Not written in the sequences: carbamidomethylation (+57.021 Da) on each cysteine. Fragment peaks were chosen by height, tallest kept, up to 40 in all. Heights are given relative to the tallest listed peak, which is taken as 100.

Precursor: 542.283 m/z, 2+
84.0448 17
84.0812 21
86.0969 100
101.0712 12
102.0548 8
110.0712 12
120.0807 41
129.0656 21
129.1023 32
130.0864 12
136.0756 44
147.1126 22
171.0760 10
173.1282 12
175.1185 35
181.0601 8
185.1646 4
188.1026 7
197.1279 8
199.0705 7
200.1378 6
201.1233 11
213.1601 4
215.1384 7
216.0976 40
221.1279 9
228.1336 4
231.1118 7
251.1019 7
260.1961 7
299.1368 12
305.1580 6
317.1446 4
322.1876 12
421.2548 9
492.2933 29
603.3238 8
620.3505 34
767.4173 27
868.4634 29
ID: TNTFQAVFR (prob. 99%)
Modifications: none | Molecular formula: C49H74N14O14 | Calculated monoisotopic mass: 1082.5509 Da | Bond coverage: 7 of 8 | Precursor neutral mass: 1082.551 Da | Residues the ladder does not order: T1-N2
Interpreted peaks: Imm-Q-NH3 84.0448; Imm-Q 101.0712; Imm-F 120.0807; y1 175.1185; a2 188.1026; b2-NH3 199.0705; b2 216.0976; b3-H2O 299.1368; y2-NH3 305.1580; b3 317.1446; y2 322.1876; y3 421.2548; y4 492.2933; y5-NH3 603.3238; y5 620.3505; y6 767.4173; y7 868.4634

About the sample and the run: Multi-omics study (metagenomics, metatranscriptomics, metabolomics and metaproteomics) of fecal microbiomes from people with Parkinson's disease, people with idiopathic REM sleep behaviour disorder (a prodrome of Parkinson's disease) and healthy controls. These runs are label-free metaproteomics of stool samples, aimed at functional differences of the gut microbiome between the groups. Experimental condition: organism: human gut metagenome; material: feces. Proteins were cut into peptides with trypsin. Acquisition was done on Q Exactive HF.